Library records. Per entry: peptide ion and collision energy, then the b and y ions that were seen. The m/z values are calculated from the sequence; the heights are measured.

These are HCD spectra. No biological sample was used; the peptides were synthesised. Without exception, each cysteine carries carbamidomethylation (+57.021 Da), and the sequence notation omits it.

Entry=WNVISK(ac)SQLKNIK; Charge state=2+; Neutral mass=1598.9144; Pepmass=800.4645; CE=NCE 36
  Ion m/z   rel_int annotation
-----------------------------
  147.113        90      y(1)
  260.197        40      y(2)
  301.130       999      b(2)
  374.240       120      y(3)
  400.198       320      b(3)
  502.335       170      y(4)
  544.327        40    y(9)^2
  615.419        90      y(5)
  650.403        10   y(11)^2
  743.477        40      y(6)
  830.509       190      y(7)
 1000.615        80      y(8)
 1087.647       380      y(9)
 1200.731       230     y(10)
 1299.799        80     y(11)
//

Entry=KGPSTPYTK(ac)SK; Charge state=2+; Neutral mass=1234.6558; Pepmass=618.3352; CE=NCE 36
  Ion m/z   rel_int annotation
-----------------------------
  147.113       130      y(1)
  186.124        70      b(2)
  234.145       320      y(2)
  370.208        20      b(4)
  383.211        70    y(6)^2
  404.250       230      y(3)
  433.735        30    y(7)^2
  471.256        90      b(5)
  477.251        10    y(8)^2
  505.298       290      y(4)
  525.777       110    y(9)^2
  545.282        10   b(10)^2
  554.288        20   y(10)^2
  668.361       110      y(5)
  731.372        50      b(7)
  765.414       999      y(6)
  832.420        80      b(8)
  866.462       180      y(7)
  953.494       180      y(8)
 1002.525        50      b(9)
 1050.547       130      y(9)
 1089.557        80     b(10)
 1107.568       380     y(10)
//

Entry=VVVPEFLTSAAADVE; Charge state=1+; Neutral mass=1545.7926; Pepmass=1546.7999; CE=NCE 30
  Ion m/z   rel_int annotation
-----------------------------
  199.144       569      b(2)
  298.213       400      b(3)
  395.265       130      b(4)
  524.308       270      b(5)
  671.376       789      b(6)
  784.460       999      b(7)
  885.508       430      b(8)
  972.540       290      b(9)
 1043.577       310     b(10)
 1114.614       500     b(11)
 1249.595       410     y(12)
 1300.678       160     b(13)
//

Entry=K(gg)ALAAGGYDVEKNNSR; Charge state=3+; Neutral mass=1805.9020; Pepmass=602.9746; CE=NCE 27
  Ion m/z   rel_int annotation
-----------------------------
  175.119        10      y(1)
  309.670        30    y(5)^2
  314.182       150      b(2)
  374.191        20    y(6)^2
  376.194        10      y(3)
  423.725        80    y(7)^2
  427.266       160      b(3)
  481.239        50    y(8)^2
  490.237        80      y(4)
  498.303        70      b(4)
  562.770        20    y(9)^2
  569.341        50      b(5)
  591.281        60   y(10)^2
  618.332        90      y(5)
  619.792       220   y(11)^2
  626.362        10      b(6)
  655.310       370   y(12)^2
  683.383        40      b(7)
  690.829       599   y(13)^2
  747.374       999      y(6)
  782.889       240   y(15)^2
  846.447        60      b(8)
  961.474       100      b(9)
 1060.542        10     b(10)
 1124.533        10      y(9)
 1189.585        20     b(11)
 1238.576        20     y(11)
 1309.613        10     y(12)
//

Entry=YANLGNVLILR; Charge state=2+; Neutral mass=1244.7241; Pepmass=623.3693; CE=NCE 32
  Ion m/z   rel_int annotation
-----------------------------
  175.119       100      y(1)
  235.108       230      b(2)
  288.203       100      y(2)
  349.151       340      b(3)
  401.287        90      y(3)
  462.235        30      b(4)
  514.371       210      y(4)
  613.440       100      y(5)
  727.482       170      y(6)
  784.504       999      y(7)
  897.588       260      y(8)
 1011.631       370      y(9)
 1082.668       110     y(10)
//

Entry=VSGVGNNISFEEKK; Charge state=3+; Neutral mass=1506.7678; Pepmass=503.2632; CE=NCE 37
  Ion m/z   rel_int annotation
-----------------------------
  147.113       130      y(1)
  187.108       210      b(2)
  244.129       100      b(3)
  275.208       340      y(2)
  343.198        30      b(4)
  384.200        10    y(6)^2
  400.219        10      b(5)
  404.250       170      y(3)
  497.764        20    y(8)^2
  514.262        40      b(6)
  533.293       160      y(4)
  554.785        20    y(9)^2
  583.296       110   y(10)^2
  628.305        70      b(7)
  632.830        30   y(11)^2
  680.361       240      y(5)
  704.857        30   y(13)^2
  767.393       999      y(6)
  880.477       220      y(7)
  994.520       150      y(8)
 1108.563        60      y(9)
 1165.585       240     y(10)
//

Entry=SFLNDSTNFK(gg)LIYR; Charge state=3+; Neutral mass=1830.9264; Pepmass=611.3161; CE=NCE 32
  Ion m/z   rel_int annotation
-----------------------------
  175.119       260      y(1)
  235.108       799      b(2)
  338.182       659      y(2)
  348.192        70      b(3)
  403.748        60    y(5)^2
  451.266       619      y(3)
  462.235        20      b(4)
  477.282       130    y(6)^2
  534.303        50    y(7)^2
  564.350       999      y(4)
  577.262        30      b(5)
  584.827        50    y(8)^2
  628.343        90    y(9)^2
  685.857       200   y(10)^2
  691.341        20   b(11)^2
  742.878       240   y(11)^2
  747.883        10   b(12)^2
  799.420       170   y(12)^2
  806.488       460      y(5)
  953.557       320      y(6)
 1026.453        20      b(9)
 1067.600       330      y(7)
 1168.647       210      y(8)
 1255.679       150      y(9)
 1370.706       140     y(10)
 1484.749        20     y(11)
//

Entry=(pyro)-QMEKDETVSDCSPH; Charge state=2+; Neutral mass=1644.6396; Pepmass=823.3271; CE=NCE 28
  Ion m/z   rel_int annotation
-----------------------------
  156.077       320      y(1)
  243.080        30      b(2)
  253.130       999      y(2)
  340.162       160      y(3)
  372.122        20      b(3)
  500.192       400      y(4)
  615.244       470      b(5)
  637.770       260   y(11)^2
  702.251       779      y(6)
  744.287       240      b(6)
  801.320       310      y(7)
  845.335       100      b(7)
  902.367       300      y(8)
  944.403       150      b(8)
 1031.410       200      y(9)
 1146.437       410     y(10)
 1274.532        20     y(11)
 1306.493        20     b(11)
 1393.525        90     b(12)
 1490.577        10     b(13)
//